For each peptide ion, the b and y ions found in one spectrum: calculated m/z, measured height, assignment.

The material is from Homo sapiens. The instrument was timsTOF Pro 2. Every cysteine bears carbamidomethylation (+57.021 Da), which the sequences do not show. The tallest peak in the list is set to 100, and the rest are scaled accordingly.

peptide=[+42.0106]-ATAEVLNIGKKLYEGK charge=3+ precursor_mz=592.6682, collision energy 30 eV
215.10 8 b2
286.14 24 b3
333.18 7 y3
369.21 3 y6^2+
415.18 13 b4
433.26 10 y7^2+
461.77 12 y8^2+
496.24 16 y4
514.25 6 b5
518.31 11 y9^2+
575.33 17 y10^2+
609.32 9 y5
627.33 10 b6
631.88 43 y11^2+
681.41 40 y12^2+
722.41 9 b13^2+
737.42 6 y6
745.93 100 y13^2+
781.45 54 y14^2+
815.45 9 b15^2+
831.97 14 y15^2+
854.46 4 b8
865.51 7 y7
911.48 2 b9
922.54 11 y8
1035.62 7 y9
1149.66 4 y10
1262.75 6 y11

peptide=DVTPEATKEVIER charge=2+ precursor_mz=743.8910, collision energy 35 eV
215.10 48 b2
316.15 78 b3
417.25 46 y3
516.31 78 y4
613.28 20 b6
645.36 68 y5
714.33 40 b7
773.45 54 y6
842.43 9 b8
874.50 49 y7
945.54 100 y8
971.47 9 b9
1074.58 21 y9
1171.63 43 y10
1183.62 12 b11
1272.68 9 y11

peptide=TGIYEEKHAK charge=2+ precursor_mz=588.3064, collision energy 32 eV
218.15 17 y2
272.16 14 b3
355.21 26 y3
435.22 27 b4
483.30 15 y4
564.27 16 b5
612.35 26 y5
693.31 14 b6
741.39 23 y6
821.40 26 b7
904.45 100 y7
958.46 10 b8
1017.54 12 y8
1029.50 6 b9
1074.56 13 y9